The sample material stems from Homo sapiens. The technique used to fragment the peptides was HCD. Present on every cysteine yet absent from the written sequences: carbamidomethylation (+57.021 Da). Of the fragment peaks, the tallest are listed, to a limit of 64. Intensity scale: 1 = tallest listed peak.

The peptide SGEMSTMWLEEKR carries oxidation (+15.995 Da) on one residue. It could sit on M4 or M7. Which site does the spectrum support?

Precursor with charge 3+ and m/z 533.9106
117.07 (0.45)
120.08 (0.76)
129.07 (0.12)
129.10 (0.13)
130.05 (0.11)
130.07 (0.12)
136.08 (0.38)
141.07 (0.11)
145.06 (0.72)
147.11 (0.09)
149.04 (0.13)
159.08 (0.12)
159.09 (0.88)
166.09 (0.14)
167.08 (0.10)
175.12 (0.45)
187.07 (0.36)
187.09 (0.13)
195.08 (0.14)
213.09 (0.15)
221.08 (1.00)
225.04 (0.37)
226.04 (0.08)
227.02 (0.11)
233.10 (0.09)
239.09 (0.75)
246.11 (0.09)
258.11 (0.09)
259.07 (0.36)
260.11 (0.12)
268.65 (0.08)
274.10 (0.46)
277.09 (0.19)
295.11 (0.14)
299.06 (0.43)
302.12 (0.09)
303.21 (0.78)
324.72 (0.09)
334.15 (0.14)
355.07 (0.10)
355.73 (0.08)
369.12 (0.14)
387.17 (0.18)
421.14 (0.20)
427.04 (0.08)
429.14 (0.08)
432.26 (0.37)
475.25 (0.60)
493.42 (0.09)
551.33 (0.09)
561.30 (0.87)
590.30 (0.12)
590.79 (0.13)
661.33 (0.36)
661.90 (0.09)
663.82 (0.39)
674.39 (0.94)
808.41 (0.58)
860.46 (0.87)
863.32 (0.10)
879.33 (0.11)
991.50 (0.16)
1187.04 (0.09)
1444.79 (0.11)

The evidence from b4+ at 421.14, y9++ at 590.30 and y7+ at 991.50 fits M4 and not M7. SGEM(+15.99)STMWLEEKR, modified at M4.

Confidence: 0.98
Annotation: y1+ 175.12, y2+ 303.21, y3+ 432.26, y4+ 561.30, y5+ 674.39, y6+ 860.46, y7+ 991.50, y9++ 590.30, y10++ 663.82, b2+ 145.06, b3+ 274.10, b4+ 421.14, a2+ 117.07, a3+ 246.11, int. GE-CO 159.08, int. GE 187.07, int. TM 233.10, int. EM(+15.99)-H2O 259.07, int. EM(+15.99) 277.09, imm. W 159.09